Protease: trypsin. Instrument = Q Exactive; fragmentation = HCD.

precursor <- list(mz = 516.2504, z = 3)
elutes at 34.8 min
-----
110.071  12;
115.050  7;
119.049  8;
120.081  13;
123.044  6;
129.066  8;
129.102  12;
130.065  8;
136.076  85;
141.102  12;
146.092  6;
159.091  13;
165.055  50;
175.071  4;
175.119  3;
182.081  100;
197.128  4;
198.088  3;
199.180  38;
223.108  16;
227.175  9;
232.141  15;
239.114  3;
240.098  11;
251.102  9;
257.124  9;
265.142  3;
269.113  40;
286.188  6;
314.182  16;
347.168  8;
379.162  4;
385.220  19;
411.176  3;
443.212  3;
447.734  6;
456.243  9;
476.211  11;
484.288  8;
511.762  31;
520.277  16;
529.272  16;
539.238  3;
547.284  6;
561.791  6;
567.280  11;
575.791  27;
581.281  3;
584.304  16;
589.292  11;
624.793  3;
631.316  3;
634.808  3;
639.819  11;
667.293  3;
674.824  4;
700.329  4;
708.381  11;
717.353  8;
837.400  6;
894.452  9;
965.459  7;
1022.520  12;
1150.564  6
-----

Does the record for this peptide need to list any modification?
Yes, it carries a diglycine remnant of ubiquitin on K1.

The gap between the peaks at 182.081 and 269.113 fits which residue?
Observed 87.032, residue mass 87.032, matched to serine (S).

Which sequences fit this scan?
- K[+114.0429]AAVSHWQQQSY (prob. 0.99)

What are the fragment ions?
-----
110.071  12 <imm. H>;
115.050  7 <unknown>;
119.049  8 <unknown>;
120.081  13 <unknown>;
123.044  6 <unknown>;
129.066  8 <unknown>;
129.102  12 <unknown>;
130.065  8 <unknown>;
136.076  85 <imm. Y>;
141.102  12 <unknown>;
146.092  6 <unknown>;
159.091  13 <imm. W>;
165.055  50 <unknown>;
175.071  4 <unknown>;
175.119  3 <unknown>;
182.081  100 <y1>;
197.128  4 <unknown>;
198.088  3 <unknown>;
199.180  38 <unknown>;
223.108  16 <unknown>;
227.175  9 <unknown>;
232.141  15 <unknown>;
239.114  3 <unknown>;
240.098  11 <unknown>;
251.102  9 <y2-18>;
257.124  9 <int(QQ)>;
265.142  3 <unknown>;
269.113  40 <y2>;
286.188  6 <a2>;
314.182  16 <b2>;
347.168  8 <unknown>;
379.162  4 <y3-18>;
385.220  19 <b3>;
411.176  3 <int(SHW)>;
443.212  3 <unknown>;
447.734  6 <b7^2>;
456.243  9 <unknown>;
476.211  11 <unknown>;
484.288  8 <b4>;
511.762  31 <b8^2>;
520.277  16 <unknown>;
529.272  16 <unknown>;
539.238  3 <int(SHWQ)>;
547.284  6 <unknown>;
561.791  6 <unknown>;
567.280  11 <b9-17^2>;
575.791  27 <b9^2>;
581.281  3 <unknown>;
584.304  16 <unknown>;
589.292  11 <unknown>;
624.793  3 <unknown>;
631.316  3 <unknown>;
634.808  3 <unknown>;
639.819  11 <b10^2>;
667.293  3 <unknown>;
674.824  4 <b11-17^2>;
700.329  4 <unknown>;
708.381  11 <b6>;
717.353  8 <unknown>;
837.400  6 <unknown>;
894.452  9 <b7>;
965.459  7 <unknown>;
1022.520  12 <b8>;
1150.564  6 <unknown>
-----

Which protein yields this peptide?
Catenin beta-1 (Ctnnb1, Q02248), residues 19 to 30.

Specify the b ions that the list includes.
b2, b3, b4, b6, b7, b8, b9 and b10.